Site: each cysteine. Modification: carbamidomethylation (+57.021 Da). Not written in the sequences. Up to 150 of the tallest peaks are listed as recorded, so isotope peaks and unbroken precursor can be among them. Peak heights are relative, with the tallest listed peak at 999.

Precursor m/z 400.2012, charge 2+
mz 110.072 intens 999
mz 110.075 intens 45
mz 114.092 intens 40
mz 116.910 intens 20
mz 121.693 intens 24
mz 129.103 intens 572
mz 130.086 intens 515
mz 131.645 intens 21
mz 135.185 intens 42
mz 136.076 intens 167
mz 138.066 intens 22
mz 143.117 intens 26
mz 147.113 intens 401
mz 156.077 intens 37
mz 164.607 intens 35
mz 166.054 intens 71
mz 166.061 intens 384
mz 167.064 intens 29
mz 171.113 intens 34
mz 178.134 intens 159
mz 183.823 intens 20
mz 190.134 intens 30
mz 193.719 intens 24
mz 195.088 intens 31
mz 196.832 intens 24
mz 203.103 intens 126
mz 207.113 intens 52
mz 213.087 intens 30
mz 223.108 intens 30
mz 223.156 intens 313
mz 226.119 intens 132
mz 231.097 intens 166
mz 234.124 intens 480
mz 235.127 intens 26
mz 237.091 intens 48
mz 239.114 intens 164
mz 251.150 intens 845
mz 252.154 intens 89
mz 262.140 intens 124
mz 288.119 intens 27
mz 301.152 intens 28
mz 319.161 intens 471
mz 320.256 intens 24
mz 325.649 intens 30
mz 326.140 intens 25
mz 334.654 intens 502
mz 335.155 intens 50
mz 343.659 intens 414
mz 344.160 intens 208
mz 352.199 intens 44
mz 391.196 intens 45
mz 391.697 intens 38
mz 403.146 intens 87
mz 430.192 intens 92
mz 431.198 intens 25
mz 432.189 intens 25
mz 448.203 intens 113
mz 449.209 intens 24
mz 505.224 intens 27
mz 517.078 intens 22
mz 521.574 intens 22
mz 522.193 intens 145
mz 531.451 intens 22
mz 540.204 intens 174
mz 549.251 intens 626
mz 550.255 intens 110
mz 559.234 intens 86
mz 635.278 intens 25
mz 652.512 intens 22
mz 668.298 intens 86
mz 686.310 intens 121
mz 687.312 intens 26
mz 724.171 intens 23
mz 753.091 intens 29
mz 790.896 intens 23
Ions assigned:
147.113	y1 +K
262.140	y2 +D
319.161	y3 +G
448.203	y4 +E
549.251	y5 +T
686.310	y6 +H
343.659	y6²⁺
251.150	b2 +LH
352.199	b3 +T
129.103	y1-H2O
130.086	y1-NH3
301.152	y3-H2O
430.192	y4-H2O
668.298	y6-H2O
334.654	y6-H2O²⁺
635.278	b6-H2O
223.156	a2
391.196	p-H2O²⁺
203.103	int. TE-CO
213.087	int. TE-H2O
231.097	int. TE
239.114	int. HT
288.119	int. TEG
403.146	int. TEGD
110.072	immonium H
252.154	b2 iso1
335.155	y6-H2O²⁺ iso1
344.160	y6²⁺ iso1
391.697	p-H2O²⁺ iso1
431.198	y4-H2O iso1
449.209	y4 iso1
550.255	y5 iso1
687.312	y6 iso1
Best candidate: LHTEGDK
Probability correct: 99%
Modifications: none; Monoisotopic mass: 798.3872 Da; Matched intensity: 73%; Source protein: Complement component 1 Q subcomponent-binding protein, mitochondrial (C1qbp, O35658); Residues: 71-77; Species: Mus musculus; Precursor neutral mass: 798.388 Da

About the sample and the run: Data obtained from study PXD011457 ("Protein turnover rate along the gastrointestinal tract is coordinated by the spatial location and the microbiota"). Derived from Mus musculus. Sample conditions: fraction: SAX fraction pH 3. For digestion, trypsin was used. Fragmented by HCD.